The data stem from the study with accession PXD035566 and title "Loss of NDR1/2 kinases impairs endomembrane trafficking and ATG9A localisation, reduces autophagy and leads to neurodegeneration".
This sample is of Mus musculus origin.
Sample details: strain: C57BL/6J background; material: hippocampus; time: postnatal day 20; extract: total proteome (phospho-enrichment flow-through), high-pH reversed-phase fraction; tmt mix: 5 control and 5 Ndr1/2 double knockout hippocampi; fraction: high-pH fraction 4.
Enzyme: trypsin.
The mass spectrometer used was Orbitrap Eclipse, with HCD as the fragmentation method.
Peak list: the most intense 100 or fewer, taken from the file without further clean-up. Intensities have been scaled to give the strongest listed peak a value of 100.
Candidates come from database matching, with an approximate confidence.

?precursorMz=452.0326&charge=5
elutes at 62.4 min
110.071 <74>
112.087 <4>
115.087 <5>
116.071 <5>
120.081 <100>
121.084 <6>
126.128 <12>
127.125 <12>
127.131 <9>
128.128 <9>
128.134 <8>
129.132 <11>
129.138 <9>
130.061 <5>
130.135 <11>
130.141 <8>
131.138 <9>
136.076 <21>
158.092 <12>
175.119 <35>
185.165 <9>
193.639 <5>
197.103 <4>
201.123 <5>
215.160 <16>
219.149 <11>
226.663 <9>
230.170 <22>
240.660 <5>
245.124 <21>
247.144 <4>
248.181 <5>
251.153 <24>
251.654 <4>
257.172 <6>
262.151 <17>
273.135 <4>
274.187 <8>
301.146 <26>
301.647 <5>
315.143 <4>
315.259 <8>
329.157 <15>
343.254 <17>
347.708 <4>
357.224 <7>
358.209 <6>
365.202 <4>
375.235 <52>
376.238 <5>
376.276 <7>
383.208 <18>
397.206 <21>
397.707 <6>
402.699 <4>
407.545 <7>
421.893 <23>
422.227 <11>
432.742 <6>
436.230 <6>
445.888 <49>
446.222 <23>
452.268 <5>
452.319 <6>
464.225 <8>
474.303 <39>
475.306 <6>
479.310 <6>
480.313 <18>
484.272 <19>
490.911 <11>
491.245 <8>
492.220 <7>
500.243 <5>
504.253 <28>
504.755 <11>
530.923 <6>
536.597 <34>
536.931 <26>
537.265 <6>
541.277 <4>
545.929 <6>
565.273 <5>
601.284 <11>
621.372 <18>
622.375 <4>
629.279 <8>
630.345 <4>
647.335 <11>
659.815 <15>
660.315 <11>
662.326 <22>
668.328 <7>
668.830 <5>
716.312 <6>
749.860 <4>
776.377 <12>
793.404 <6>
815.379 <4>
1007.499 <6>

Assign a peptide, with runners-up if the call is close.
(tmt)-RDYEVDGRDYHFVISR
How sure: firm, 99%
Next best: n/a

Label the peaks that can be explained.
110.071 = immonium H | 112.087 = immonium R-17 | 120.081 = immonium F | 121.084 = immonium F iso1 | 126.128 = reporter ion | 127.125 = reporter ion | 127.131 = reporter ion | 128.128 = reporter ion | 128.134 = reporter ion | 129.132 = reporter ion | 129.138 = reporter ion | 130.135 = reporter ion | 130.141 = reporter ion | 131.138 = reporter ion | 136.076 = immonium Y | 158.092 = y1-17 | 175.119 = y1 | 193.639 = b1^2 | 201.123 = IS internal | 219.149 = FV-28 internal | 230.170 = tag ion | 245.124 = y2-17 | 247.144 = FV internal | 251.153 = b2^2 | 251.654 = b2^2 iso1 | 262.151 = y2 | 329.157 = DGR internal | 357.224 = y3-18 | 358.209 = y3-17 | 375.235 = y3 | 376.238 = y3 iso1 | 397.206 = b4^2 | 397.707 = b4^2 iso1 | 407.545 = b8^3 | 445.888 = b9^3 | 446.222 = b9^3 iso1 | 474.303 = y4 | 475.306 = y4 iso1 | 484.272 = b2-17 | 492.220 = GRDY internal | 500.243 = b10^3 | 504.253 = b6^2 | 504.755 = b6^2 iso1 | 545.929 = b11^3 | 621.372 = y5 | 622.375 = y5 iso1 | 647.335 = b3-17 | 659.815 = b9-17^2 | 660.315 = b9-17^2 iso1 | 668.328 = b9^2 | 668.830 = b9^2 iso1 | 749.860 = b10^2 | 776.377 = b4-17 | 793.404 = b4 | 1007.499 = b6

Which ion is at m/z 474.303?
The peak at m/z 474.303 is the ion y4, which here means the last 4 residues (VISR), charge 1+.